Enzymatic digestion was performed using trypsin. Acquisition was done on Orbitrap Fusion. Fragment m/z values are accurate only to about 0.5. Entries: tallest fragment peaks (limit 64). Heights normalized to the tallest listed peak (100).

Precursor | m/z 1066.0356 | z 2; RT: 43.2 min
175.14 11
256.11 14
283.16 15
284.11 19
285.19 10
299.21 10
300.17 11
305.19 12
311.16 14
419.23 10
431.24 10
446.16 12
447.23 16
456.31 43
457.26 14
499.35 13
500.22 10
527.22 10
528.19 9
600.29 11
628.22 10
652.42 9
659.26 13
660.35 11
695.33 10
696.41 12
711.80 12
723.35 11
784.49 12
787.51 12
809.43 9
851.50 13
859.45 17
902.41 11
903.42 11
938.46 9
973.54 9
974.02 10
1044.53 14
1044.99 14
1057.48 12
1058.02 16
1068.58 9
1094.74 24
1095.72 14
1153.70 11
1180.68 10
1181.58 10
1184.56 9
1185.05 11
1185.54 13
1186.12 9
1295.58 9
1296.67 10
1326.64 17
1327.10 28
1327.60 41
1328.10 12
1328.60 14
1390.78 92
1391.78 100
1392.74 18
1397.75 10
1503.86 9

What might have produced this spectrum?
FYTDTLPLIEENYINTGK
Probability: 99%
Other candidates: nothing close

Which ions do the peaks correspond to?
283.16 → a2
305.19 → y3
311.16 → b2
419.23 → y4
499.35 → a4
527.22 → b4
600.29 → a5
628.22 → b5
695.33 → y6
723.35 → b6-H2O
809.43 → y7
938.46 → y8
1180.68 → y10
1390.78 → y12
1391.78 → y12 isotope
1503.86 → y13